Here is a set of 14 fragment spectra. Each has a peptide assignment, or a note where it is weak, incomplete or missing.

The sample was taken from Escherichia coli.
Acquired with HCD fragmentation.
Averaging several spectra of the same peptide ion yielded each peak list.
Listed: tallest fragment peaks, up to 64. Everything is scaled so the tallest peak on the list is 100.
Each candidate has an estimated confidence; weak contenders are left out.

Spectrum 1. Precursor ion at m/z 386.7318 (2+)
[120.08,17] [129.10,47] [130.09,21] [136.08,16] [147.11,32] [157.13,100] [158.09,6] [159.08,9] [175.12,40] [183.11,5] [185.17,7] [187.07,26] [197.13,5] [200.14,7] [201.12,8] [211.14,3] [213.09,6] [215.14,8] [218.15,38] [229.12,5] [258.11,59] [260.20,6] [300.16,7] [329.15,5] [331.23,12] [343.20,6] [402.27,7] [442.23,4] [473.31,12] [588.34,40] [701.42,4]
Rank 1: ALDAAIAK (secure)
Formula: C34H61N9O11; Order not shown by the fragments: none
Labelled peaks: 129.10 -> y1-H2O, 130.09 -> y1-NH3, 147.11 -> y1, 157.13 -> a2, 159.08 -> DA-CO internal, 187.07 -> DA internal, 200.14 -> y2-H2O, 201.12 -> y2-NH3, 218.15 -> y2, 229.12 -> LD internal, 258.11 -> DAA internal, 300.16 -> b3, 331.23 -> y3, 402.27 -> y4, 442.23 -> b5, 473.31 -> y5, 588.34 -> y6, 701.42 -> y7

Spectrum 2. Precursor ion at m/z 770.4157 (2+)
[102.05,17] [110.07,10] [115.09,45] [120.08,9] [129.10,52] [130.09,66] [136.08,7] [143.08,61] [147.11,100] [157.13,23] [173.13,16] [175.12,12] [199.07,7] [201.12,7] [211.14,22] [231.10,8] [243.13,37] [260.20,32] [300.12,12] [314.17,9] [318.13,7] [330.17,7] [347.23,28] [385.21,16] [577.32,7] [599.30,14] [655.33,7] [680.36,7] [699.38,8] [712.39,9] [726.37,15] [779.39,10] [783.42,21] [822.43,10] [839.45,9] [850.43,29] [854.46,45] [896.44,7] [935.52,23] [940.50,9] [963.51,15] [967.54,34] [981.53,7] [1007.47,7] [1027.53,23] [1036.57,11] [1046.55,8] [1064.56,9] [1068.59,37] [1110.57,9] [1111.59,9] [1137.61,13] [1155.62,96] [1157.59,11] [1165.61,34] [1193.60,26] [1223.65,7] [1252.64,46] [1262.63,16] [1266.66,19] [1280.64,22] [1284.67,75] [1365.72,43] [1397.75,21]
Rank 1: AALESTLAAITESLK and a sodium ion in place of a proton (+21.982 Da), position not fixed by the fragments (secure)
Labelled peaks: 102.05 -> E immonium, 115.09 -> a2, 129.10 -> y1-H2O, 130.09 -> y1-NH3, 143.08 -> b2, 147.11 -> y1, 173.13 -> SL-CO internal, 201.12 -> SL internal, 243.13 -> LE internal, 260.20 -> y2, 300.12 -> EST-H2O internal, 314.17 -> ALE internal, 318.13 -> EST internal, 330.17 -> LES internal, 347.23 -> y3, 385.21 -> b4, 599.30 -> y5, 699.38 -> y13++, 712.39 -> y6, 783.42 -> y7, 854.46 -> y8, 967.54 -> y9, 1068.59 -> y10, 1137.61 -> y11-H2O, 1155.62 -> y11, 1165.61 -> a12, 1193.60 -> b12, 1252.64 -> a13, 1262.63 -> b13-H2O, 1266.66 -> y12-H2O, 1280.64 -> b13, 1284.67 -> y12, 1397.75 -> y13

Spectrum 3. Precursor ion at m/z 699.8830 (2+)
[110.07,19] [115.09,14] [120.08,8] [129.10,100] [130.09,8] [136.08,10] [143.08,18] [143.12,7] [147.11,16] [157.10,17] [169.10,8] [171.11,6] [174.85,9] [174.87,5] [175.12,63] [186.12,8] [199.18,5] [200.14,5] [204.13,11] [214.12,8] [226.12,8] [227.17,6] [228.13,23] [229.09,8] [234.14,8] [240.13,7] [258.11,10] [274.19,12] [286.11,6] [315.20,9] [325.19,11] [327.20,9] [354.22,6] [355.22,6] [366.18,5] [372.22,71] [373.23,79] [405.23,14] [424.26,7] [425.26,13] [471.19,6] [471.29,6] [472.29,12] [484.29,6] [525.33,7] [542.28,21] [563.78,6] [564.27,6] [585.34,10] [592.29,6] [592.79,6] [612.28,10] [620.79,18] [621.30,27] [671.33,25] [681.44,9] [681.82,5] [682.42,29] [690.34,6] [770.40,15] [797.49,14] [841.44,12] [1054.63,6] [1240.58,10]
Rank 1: AADSGSIVLTHLSK (probable)
Formula: C60H103N17O21; Order not shown by the fragments: G5-I7, V8-L9, H11-L12
Labelled peaks: 110.07 -> H immonium, 115.09 -> a2, 129.10 -> y1-H2O, 130.09 -> y1-NH3, 143.08 -> b2, 147.11 -> y1, 234.14 -> y2, 258.11 -> b3, 471.19 -> b6-H2O, 484.29 -> y4, 585.34 -> y5, 797.49 -> y7, 1054.63 -> y10

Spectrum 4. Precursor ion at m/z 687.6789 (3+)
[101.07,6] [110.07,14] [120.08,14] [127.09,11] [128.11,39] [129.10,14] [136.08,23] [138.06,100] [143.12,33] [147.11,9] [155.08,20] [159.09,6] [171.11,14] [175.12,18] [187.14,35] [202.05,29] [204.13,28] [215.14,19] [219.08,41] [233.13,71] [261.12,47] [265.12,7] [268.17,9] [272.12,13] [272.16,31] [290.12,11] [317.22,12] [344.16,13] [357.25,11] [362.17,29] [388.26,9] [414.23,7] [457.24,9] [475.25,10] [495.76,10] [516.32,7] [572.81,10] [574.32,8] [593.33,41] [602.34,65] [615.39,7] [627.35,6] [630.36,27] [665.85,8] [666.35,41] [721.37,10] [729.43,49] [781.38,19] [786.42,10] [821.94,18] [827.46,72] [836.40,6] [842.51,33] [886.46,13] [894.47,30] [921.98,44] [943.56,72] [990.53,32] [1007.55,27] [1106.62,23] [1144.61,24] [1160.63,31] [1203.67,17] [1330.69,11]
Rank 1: AM(ox)AEALQWHLLDSGAIYR (secure)
Formula: C92H141N25O27S; Order not shown by the fragments: A1-M2, L6-Q7, S13-Y17
Labelled peaks: 101.07 -> Q immonium, 110.07 -> H immonium, 136.08 -> Y immonium, 155.08 -> b2-CH4SO, 159.09 -> W immonium, 175.12 -> y1, 219.08 -> b2, 272.12 -> AEA internal, 290.12 -> b3, 572.81 -> y10++, 665.85 -> y11++, 666.35 -> y6, 721.37 -> y12-NH3++, 781.38 -> y7, 786.42 -> y13++, 821.94 -> y14++, 886.46 -> y15++, 894.47 -> y8, 921.98 -> y16++, 990.53 -> y9-NH3, 1007.55 -> y9, 1144.61 -> y10, 1330.69 -> y11

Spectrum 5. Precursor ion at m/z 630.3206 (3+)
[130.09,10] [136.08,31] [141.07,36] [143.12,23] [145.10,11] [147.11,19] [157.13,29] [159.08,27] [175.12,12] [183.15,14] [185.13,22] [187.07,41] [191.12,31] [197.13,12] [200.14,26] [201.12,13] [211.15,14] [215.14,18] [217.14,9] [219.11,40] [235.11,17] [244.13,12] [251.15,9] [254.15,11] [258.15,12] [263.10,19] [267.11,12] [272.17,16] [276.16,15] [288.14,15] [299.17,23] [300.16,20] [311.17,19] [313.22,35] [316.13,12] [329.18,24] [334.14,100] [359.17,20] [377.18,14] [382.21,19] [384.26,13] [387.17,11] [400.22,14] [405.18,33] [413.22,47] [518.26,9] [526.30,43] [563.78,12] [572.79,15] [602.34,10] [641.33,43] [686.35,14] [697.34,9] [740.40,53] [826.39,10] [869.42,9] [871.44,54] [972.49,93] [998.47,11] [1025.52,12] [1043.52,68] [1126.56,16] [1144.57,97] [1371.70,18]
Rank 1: ADFALGGITATMVDLHEK (secure)
Formula: C83H133N21O27S; Order not shown by the fragments: A1-D2, G6-I8
Labelled peaks: 130.09 -> y1-NH3, 147.11 -> y1, 157.13 -> AL-CO internal, 159.08 -> a2, 185.13 -> AL internal, 187.07 -> b2, 191.12 -> FA-CO internal, 197.13 -> IT-H2O internal, 215.14 -> IT internal, 219.11 -> FA internal, 235.11 -> DF-CO internal, 251.15 -> LH internal, 254.15 -> GIT-H2O internal, 258.15 -> y2-H2O, 263.10 -> DF internal, 267.11 -> HE internal, 272.17 -> GIT internal, 276.16 -> y2, 299.17 -> ALGG internal, 316.13 -> b3-H2O, 329.18 -> GGIT internal, 334.14 -> b3, 377.18 -> a4, 387.17 -> b4-H2O, 405.18 -> b4, 413.22 -> y3, 518.26 -> b5, 526.30 -> y4, 563.78 -> y10-H2O++, 572.79 -> y10++, 641.33 -> y5, 686.35 -> y13++, 740.40 -> y6, 871.44 -> y7, 972.49 -> y8, 1025.52 -> y9-H2O, 1043.52 -> y9, 1126.56 -> y10-H2O, 1144.57 -> y10, 1371.70 -> y13

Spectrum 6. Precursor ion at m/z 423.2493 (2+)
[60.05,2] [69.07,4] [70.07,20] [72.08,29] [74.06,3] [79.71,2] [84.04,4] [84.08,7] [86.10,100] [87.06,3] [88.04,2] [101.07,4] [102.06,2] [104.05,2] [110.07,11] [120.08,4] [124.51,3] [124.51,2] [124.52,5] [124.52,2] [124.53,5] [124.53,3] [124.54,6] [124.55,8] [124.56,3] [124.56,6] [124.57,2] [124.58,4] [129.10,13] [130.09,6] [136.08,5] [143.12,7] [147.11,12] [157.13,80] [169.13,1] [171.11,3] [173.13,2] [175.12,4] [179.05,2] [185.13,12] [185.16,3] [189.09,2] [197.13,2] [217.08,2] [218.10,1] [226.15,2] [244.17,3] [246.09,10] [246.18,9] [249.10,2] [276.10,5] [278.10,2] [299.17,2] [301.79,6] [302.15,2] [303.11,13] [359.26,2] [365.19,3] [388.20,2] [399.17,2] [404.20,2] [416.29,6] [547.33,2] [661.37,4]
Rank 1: AINMGLVK (secure)
Formula: C37H68N10O10S; Order not shown by the fragments: A1-I2
Labelled peaks: 72.08 -> V immonium, 84.08 -> K-NH3 immonium, 86.10 -> L/I immonium, 87.06 -> N immonium, 104.05 -> M immonium, 129.10 -> y1-H2O, 130.09 -> y1-NH3, 143.12 -> GL-CO internal, 147.11 -> y1, 157.13 -> a2, 171.11 -> GL internal, 185.13 -> b2, 218.10 -> NM-CO internal, 246.09 -> NM internal, 246.18 -> y2, 299.17 -> b3, 302.15 -> MGL internal, 303.11 -> NMG internal, 359.26 -> y3, 416.29 -> y4, 547.33 -> y5, 661.37 -> y6

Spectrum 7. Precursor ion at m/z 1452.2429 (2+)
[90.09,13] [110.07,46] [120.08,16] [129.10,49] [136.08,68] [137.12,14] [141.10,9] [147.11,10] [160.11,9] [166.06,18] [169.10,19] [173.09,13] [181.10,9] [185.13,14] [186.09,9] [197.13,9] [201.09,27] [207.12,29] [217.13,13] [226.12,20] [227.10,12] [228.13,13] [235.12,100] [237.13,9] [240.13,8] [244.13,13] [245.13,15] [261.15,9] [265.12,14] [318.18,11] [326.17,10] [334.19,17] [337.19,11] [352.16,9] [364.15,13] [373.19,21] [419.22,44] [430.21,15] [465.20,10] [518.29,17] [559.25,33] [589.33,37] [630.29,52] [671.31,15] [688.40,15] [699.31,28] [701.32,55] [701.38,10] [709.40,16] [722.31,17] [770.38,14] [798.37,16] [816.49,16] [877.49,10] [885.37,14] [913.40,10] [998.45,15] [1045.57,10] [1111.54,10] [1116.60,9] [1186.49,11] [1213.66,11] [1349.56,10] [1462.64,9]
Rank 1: AEYTPHVDTGDYIIVLNADKVAVTGNK (secure)
Formula: C129H203N33O43; Order not shown by the fragments: A1-E2, P5-H6, T9-D11, I14-L16, N17-D19
Labelled peaks: 110.07 -> H immonium, 129.10 -> y1-H2O, 136.08 -> Y immonium, 147.11 -> y1, 173.09 -> a2, 201.09 -> b2, 244.13 -> y2-NH3, 261.15 -> y2, 318.18 -> y3, 334.19 -> PHV internal, 352.16 -> HVD internal, 364.15 -> b3, 419.22 -> y4, 465.20 -> b4, 518.29 -> y5, 589.33 -> y6, 671.31 -> a6, 688.40 -> y7, 699.31 -> b6, 770.38 -> a7, 798.37 -> b7, 816.49 -> y8, 913.40 -> b8, 1116.60 -> y11, 1186.49 -> b11, 1349.56 -> b12, 1462.64 -> b13

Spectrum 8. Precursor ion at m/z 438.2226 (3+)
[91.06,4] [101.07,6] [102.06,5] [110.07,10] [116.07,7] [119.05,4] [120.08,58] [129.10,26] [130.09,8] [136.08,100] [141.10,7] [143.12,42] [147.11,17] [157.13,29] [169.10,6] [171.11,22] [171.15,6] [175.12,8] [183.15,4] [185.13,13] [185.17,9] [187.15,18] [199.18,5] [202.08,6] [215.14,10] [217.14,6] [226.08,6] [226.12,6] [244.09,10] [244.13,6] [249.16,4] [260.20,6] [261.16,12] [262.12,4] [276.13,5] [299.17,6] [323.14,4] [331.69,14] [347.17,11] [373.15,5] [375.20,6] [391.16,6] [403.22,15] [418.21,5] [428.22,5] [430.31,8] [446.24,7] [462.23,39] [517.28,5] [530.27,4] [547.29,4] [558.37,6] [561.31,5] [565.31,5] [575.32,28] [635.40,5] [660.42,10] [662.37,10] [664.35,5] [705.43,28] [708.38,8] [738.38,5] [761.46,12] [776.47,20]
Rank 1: AIENFYISNNK (secure)
Formula: C59H89N15O19; Order not shown by the fragments: A1-I2, E3-N4
Labelled peaks: 102.06 -> E immonium, 120.08 -> F immonium, 129.10 -> y1-H2O, 130.09 -> y1-NH3, 136.08 -> Y immonium, 147.11 -> y1, 157.13 -> a2, 185.13 -> b2, 202.08 -> SN internal, 226.08 -> EN-H2O internal, 244.09 -> EN internal, 244.13 -> y2-NH3, 261.16 -> y2, 262.12 -> NF internal, 373.15 -> ENF-H2O internal, 375.20 -> y3, 391.16 -> ENF internal, 428.22 -> b4, 462.23 -> y4, 575.32 -> y5, 738.38 -> y6

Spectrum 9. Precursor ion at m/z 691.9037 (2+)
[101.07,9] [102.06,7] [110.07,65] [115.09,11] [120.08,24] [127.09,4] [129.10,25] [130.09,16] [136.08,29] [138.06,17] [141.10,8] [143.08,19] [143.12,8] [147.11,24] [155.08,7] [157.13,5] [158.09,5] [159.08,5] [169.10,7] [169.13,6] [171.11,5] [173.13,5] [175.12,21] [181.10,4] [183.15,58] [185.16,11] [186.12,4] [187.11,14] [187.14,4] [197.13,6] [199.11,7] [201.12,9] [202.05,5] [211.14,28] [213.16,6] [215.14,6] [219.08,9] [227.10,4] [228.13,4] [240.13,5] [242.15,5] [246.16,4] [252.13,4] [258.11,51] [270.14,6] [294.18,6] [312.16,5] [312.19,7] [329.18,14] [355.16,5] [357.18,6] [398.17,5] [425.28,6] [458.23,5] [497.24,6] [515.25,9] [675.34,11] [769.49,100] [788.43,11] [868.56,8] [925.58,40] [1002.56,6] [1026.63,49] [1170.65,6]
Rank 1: AADVTGVPTLLVAR (secure)
Formula: C61H107N17O19; Order not shown by the fragments: P8-V12
Labelled peaks: 115.09 -> a2, 143.08 -> b2, 158.09 -> y1-NH3, 175.12 -> y1, 246.16 -> y2, 258.11 -> b3, 294.18 -> PTL-H2O internal, 312.19 -> PTL internal, 329.18 -> a4, 357.18 -> b4, 425.28 -> PTLL internal, 458.23 -> b5, 497.24 -> b6-H2O, 515.25 -> b6, 769.49 -> y7, 868.56 -> y8, 925.58 -> y9, 1026.63 -> y10

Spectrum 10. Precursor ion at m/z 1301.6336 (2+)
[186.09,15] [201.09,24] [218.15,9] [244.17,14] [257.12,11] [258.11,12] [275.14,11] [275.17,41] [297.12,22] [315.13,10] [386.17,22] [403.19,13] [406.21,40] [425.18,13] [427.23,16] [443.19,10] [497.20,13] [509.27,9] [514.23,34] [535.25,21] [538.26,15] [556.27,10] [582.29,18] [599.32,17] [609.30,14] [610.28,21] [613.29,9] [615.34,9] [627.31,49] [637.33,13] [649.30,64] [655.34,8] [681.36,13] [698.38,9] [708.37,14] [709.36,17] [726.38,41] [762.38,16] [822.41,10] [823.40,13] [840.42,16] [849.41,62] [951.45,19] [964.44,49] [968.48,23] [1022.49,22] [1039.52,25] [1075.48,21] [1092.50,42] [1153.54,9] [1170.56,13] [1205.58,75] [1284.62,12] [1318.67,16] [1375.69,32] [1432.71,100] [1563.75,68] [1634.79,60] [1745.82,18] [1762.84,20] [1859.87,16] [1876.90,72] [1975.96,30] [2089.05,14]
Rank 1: AEGQQLVNQAMGGILQDSINEMGAK (secure)
Formula: C107H180N32O39S2; Order not shown by the fragments: A1-E2, A24-K25
Labelled peaks: 186.09 -> GQ internal, 201.09 -> b2, 218.15 -> y2, 257.12 -> QQ internal, 258.11 -> b3, 275.17 -> y3, 297.12 -> EGQ-H2O internal, 315.13 -> EGQ internal, 386.17 -> b4, 406.21 -> y4, 427.23 -> GQQL internal, 443.19 -> EGQQ internal, 497.20 -> b5-NH3, 514.23 -> b5, 535.25 -> y5, 599.32 -> a6, 609.30 -> b6-H2O, 610.28 -> b6-NH3, 627.31 -> b6, 649.30 -> y6, 698.38 -> a7, 708.37 -> b7-H2O, 709.36 -> b7-NH3, 726.38 -> b7, 762.38 -> y7, 822.41 -> b8-H2O, 823.40 -> b8-NH3, 840.42 -> b8, 849.41 -> y8, 951.45 -> b9-NH3, 964.44 -> y9, 968.48 -> b9, 1022.49 -> b10-NH3, 1039.52 -> b10, 1075.48 -> y10-NH3, 1092.50 -> y10, 1153.54 -> b11-NH3, 1170.56 -> b11, 1205.58 -> y11, 1318.67 -> y12, 1375.69 -> y13, 1432.71 -> y14, 1563.75 -> y15, 1634.79 -> y16, 1745.82 -> y17-NH3, 1762.84 -> y17, 1859.87 -> y18-NH3, 1876.90 -> y18, 1975.96 -> y19, 2089.05 -> y20

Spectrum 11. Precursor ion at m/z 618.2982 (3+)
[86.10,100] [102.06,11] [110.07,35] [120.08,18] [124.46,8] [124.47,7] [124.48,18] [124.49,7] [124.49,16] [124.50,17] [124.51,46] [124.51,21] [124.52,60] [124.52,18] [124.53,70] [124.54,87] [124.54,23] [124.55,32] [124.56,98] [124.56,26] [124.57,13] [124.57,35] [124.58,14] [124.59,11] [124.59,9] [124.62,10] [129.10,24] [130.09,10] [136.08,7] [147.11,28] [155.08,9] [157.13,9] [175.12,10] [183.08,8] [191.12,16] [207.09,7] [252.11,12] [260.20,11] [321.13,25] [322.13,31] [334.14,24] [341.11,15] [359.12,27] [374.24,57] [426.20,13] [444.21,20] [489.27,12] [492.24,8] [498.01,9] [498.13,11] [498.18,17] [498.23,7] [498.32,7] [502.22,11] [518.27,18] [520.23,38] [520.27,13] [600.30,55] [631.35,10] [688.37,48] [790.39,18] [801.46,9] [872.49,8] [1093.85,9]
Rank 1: ADIS(ph)SDQIAAIGITNQR (uncertain); alternatively ADISS(ph)DQIAAIGITNQR (outside chance)
Labelled peaks for the first candidate: 86.10 -> L/I immonium, 175.12 -> y1, 518.27 -> y4, 631.35 -> y5, 688.37 -> y6, 801.46 -> y7, 872.49 -> y8

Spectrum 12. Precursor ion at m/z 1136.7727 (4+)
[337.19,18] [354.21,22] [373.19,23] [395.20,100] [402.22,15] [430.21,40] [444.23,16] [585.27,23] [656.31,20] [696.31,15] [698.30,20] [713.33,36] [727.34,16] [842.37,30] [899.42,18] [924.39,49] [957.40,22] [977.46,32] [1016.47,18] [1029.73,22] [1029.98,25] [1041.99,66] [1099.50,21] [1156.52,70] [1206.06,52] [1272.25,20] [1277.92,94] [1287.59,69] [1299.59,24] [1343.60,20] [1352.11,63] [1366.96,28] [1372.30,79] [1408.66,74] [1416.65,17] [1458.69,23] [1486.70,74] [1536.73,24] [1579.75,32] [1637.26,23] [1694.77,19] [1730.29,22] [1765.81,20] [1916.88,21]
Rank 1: ANIMPGEPGFAADDSVGVLEYVNDEGVTVREEMKPEMGDYGR (probable)
Formula: C194H299N51O69S3; Order not shown by the fragments: A1-M4, P5-E7, P8-F10, S15-V16, G17-V18, V22-N23, G26-V27, T28-K34, P35-E36, M37-D39, Y40-R42
Labelled peaks: 373.19 -> PGFA internal, 395.20 -> y3, 402.22 -> a4, 430.21 -> b4, 444.23 -> PGFAA internal, 585.27 -> PGEPGF internal, 696.31 -> b7-NH3, 698.30 -> y6, 713.33 -> b7, 899.42 -> y15++, 924.39 -> y8, 977.46 -> y17++, 1041.99 -> y18++, 1099.50 -> y19++, 1206.06 -> y21++, 1277.92 -> y35+++, 1287.59 -> y22++, 1343.60 -> y23-NH3++, 1352.11 -> y23++, 1372.30 -> y38+++, 1408.66 -> y24++, 1486.70 -> y26++, 1579.75 -> y28++, 1637.26 -> y29++, 1694.77 -> y30++, 1730.29 -> y31++, 1765.81 -> y32++

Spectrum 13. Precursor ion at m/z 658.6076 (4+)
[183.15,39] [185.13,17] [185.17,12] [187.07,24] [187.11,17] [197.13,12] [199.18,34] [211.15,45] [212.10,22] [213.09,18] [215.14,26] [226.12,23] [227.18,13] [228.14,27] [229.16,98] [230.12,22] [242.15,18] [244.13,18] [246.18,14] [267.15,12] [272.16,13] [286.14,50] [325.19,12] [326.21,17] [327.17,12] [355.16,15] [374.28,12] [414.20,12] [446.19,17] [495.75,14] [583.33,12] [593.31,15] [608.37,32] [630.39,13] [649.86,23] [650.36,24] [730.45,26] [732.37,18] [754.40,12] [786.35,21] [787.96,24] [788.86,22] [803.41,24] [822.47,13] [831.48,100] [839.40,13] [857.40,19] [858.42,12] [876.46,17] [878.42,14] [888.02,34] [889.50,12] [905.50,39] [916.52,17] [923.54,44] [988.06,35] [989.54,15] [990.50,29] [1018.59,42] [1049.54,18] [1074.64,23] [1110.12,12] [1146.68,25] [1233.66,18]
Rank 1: ADVQGSVEAISDSLLKLSTDEVKVK (secure)
Formula: C113H195N29O42; Order not shown by the fragments: A1-D2, G5-V7, S13-L14, S18-V22, V24-K25
Labelled peaks: 185.13 -> AI internal, 187.07 -> b2, 187.11 -> SV internal, 199.18 -> LL-CO internal, 226.12 -> GSV-H2O internal, 227.18 -> LL internal, 228.14 -> VQ internal, 229.16 -> y2-NH3, 244.13 -> GSV internal, 246.18 -> y2, 272.16 -> AIS internal, 286.14 -> b3, 374.28 -> y3, 414.20 -> b4, 630.39 -> y11++, 730.45 -> y13++, 787.96 -> y14++, 822.47 -> y15-H2O++, 831.48 -> y15++, 839.40 -> b9-H2O, 857.40 -> b9, 888.02 -> y16++, 905.50 -> y8, 923.54 -> y17++, 988.06 -> y18++, 1018.59 -> y9, 1146.68 -> y10

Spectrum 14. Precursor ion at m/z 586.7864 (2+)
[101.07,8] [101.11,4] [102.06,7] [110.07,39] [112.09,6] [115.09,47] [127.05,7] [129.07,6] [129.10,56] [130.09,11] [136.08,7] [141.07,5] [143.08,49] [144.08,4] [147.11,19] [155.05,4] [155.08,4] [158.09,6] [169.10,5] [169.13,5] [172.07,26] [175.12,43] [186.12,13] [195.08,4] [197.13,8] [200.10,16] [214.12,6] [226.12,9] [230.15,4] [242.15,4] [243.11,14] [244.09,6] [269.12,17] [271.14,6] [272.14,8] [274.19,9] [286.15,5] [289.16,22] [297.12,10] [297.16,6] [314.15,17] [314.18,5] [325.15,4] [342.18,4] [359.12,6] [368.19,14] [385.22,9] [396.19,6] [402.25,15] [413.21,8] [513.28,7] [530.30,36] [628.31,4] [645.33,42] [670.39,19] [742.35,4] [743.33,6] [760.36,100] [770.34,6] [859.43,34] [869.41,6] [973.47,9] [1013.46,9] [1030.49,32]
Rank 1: AAGNVDDQINR (secure)
Formula: C46H77N17O19; Order not shown by the fragments: none
Labelled peaks: 101.07 -> Q immonium, 112.09 -> R-NH3 immonium, 115.09 -> a2, 129.07 -> AG internal, 143.08 -> b2, 144.08 -> GN-CO internal, 158.09 -> y1-NH3, 172.07 -> GN internal, 175.12 -> y1, 186.12 -> NV-CO internal, 200.10 -> b3, 214.12 -> NV internal, 242.15 -> QI internal, 243.11 -> AGN internal, 244.09 -> DQ internal, 271.14 -> GNV internal, 272.14 -> y2-NH3, 286.15 -> a4, 289.16 -> y2, 297.12 -> b4-NH3, 314.15 -> b4, 342.18 -> AGNV internal, 359.12 -> DDQ internal, 385.22 -> y3-NH3, 396.19 -> b5-NH3, 402.25 -> y3, 413.21 -> b5, 513.28 -> y4-NH3, 530.30 -> y4, 628.31 -> y5-NH3, 645.33 -> y5, 742.35 -> y6-H2O, 743.33 -> y6-NH3, 760.36 -> y6, 859.43 -> y7, 973.47 -> y8, 1013.46 -> y9-NH3, 1030.49 -> y9